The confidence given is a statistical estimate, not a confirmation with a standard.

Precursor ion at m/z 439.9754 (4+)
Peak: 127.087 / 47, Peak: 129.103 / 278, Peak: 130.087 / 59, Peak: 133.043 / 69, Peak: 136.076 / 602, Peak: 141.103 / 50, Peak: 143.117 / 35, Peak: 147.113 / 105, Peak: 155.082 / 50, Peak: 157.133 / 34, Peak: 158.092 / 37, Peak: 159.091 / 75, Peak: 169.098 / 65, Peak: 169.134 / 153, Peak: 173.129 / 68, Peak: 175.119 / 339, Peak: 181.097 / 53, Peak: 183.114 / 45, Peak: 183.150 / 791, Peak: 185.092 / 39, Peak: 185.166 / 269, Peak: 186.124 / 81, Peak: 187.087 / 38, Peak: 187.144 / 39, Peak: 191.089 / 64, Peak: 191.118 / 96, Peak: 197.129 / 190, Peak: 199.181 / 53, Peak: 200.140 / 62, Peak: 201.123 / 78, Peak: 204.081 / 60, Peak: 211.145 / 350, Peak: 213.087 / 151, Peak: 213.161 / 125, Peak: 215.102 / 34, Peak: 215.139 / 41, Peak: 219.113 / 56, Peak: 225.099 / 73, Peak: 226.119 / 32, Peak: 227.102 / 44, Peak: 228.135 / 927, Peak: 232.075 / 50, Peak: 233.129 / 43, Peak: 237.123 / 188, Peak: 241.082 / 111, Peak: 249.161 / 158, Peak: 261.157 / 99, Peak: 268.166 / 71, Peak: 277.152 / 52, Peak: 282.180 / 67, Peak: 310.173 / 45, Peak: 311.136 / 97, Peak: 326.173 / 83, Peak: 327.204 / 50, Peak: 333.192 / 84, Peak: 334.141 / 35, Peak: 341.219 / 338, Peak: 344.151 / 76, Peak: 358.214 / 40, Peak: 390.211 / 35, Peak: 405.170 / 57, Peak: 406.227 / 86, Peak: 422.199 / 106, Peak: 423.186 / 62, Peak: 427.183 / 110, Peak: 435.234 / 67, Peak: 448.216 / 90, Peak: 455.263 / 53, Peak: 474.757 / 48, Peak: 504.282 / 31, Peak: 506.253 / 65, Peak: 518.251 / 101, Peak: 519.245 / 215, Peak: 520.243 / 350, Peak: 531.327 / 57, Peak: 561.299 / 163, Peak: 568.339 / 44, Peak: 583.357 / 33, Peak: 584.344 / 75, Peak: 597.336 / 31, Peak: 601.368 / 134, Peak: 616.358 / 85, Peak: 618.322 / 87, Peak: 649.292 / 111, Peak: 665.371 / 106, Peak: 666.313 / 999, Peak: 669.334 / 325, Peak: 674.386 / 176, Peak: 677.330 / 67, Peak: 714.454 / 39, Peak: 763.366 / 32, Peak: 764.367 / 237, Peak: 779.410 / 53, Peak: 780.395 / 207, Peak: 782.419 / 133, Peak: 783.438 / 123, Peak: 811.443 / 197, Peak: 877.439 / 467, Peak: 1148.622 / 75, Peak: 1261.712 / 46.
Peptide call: TYC[Carbamidomethyl]AIISHHLGSIER - 99%
Calculated mass: 1755.8726 Da
Bond coverage: 8 of 14
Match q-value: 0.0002
Protein match: Glycosyltransferase EpsJ (epsJ1, A0ABY3YZI3)
Protein positions: 257-271
Protein's organism: Streptomyces rimosus
Order taken from the database: T1-A4, I6-S7, S12-E14
Annotation: 133.043: immonium C(cam) | 136.076: immonium Y | 158.092: y1-NH3 | 175.119: y1 | 237.123: a2 | 406.227: y7^2 | 474.757: y8^2 | 504.282: y4 | 561.299: y5 | 674.386: y6 | 811.443: y7 | 1148.622: y10 | 1261.712: y11

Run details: Sample origin: Streptomyces rimosus subsp. rimosus. The digest was prepared with trypsin. The spectra were recorded on Q Exactive HF. Charge deconvolution was applied to those fragments whose charge was readable.